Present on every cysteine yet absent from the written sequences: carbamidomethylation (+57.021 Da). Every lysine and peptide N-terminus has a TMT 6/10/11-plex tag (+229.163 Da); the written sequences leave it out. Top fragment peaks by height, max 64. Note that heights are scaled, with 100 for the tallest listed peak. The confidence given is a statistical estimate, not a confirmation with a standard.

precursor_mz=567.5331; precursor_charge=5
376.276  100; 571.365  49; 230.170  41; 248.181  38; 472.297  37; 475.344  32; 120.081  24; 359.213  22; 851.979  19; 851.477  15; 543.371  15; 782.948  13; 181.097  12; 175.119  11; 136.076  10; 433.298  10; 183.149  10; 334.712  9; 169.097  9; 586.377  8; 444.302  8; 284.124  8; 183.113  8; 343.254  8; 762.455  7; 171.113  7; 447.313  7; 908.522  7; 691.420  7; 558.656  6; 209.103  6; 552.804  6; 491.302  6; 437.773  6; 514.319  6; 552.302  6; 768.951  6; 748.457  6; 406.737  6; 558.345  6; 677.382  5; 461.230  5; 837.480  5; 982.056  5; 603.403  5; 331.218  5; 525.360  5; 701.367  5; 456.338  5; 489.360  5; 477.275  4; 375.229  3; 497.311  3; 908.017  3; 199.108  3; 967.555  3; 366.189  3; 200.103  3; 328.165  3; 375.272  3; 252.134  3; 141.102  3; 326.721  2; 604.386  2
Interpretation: ELVPIAAQLDREHLFPTAQVK
Assignment confidence: fairly confident
PTMs: only the fixed ones; Formula: C124[13C]8H215N31[15N]2O35; Calculated mass: 2832.6267 Da; Error: +0.8 ppm; Intensity explained: 60%; Protein: Short-chain specific acyl-CoA dehydrogenase, mitochondrial (Acads, Q07417); Location: 52-72; Protein's organism: Mus musculus; Order taken from the database: P4-E12, F15-A18
Peak assignments: 376.276 y1, 475.344 y2, 603.403 y3, 359.213 b1, 472.297 b2, 571.365 b3, 782.948 b12^2+, 851.477 b13^2+, 908.017 b14^2+, 586.377 y3-NH3, 768.951 y11-H2O^2+, 331.218 a1, 444.302 a2, 543.371 a3, 171.113 internal PT-CO, 181.097 internal PT-H2O, 199.108 internal PT, 200.103 internal AQ, 120.081 imm F, 230.170 whole tag, 851.979 b13^2+ M+1

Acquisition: The sample comes from Mus musculus. The sample: material: liver. Protease: trypsin. Analysis was carried out on Q Exactive HF.